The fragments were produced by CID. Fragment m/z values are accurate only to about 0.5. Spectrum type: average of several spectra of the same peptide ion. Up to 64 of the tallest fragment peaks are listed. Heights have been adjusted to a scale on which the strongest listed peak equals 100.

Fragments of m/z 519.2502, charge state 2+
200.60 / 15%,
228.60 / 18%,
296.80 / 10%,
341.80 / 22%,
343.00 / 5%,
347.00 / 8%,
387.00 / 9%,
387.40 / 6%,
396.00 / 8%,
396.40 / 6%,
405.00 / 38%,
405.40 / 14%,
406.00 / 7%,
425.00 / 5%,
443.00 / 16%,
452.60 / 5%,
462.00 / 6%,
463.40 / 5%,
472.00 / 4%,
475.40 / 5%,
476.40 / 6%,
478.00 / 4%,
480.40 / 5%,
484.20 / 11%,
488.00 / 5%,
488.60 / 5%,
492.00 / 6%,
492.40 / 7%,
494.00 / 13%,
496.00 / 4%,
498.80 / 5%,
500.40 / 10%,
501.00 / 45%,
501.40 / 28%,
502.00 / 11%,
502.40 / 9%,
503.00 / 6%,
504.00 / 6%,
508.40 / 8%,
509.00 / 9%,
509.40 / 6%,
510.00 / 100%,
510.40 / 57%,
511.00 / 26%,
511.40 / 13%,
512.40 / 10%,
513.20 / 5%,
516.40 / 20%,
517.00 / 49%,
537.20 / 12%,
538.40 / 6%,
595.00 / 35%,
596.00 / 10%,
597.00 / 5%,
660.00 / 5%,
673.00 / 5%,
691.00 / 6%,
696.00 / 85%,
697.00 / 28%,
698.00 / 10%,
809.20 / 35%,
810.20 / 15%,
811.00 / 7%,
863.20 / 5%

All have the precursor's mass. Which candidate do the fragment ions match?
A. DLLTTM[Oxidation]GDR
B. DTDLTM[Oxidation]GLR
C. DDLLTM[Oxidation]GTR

A fits best. Ion matches (b and y): 11 for A, 4 for B and 3 for C.

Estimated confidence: very high, 99%
Annotation:
- y3 +GDR, 347.00
- y4 +M[Oxidation], 494.00
- y5 +T, 595.00
- y6 +T, 696.00
- y7 +L, 809.20
- y7++, 405.00
- b4, 443.00
- b6 +TM[Oxidation], 691.00
- b8 +GD, 863.20
- b4-H2O, 425.00
- prec-H2O++, 510.00
- y5 M+1, 596.00
- y6 M+1, 697.00
- y7 M+1, 810.20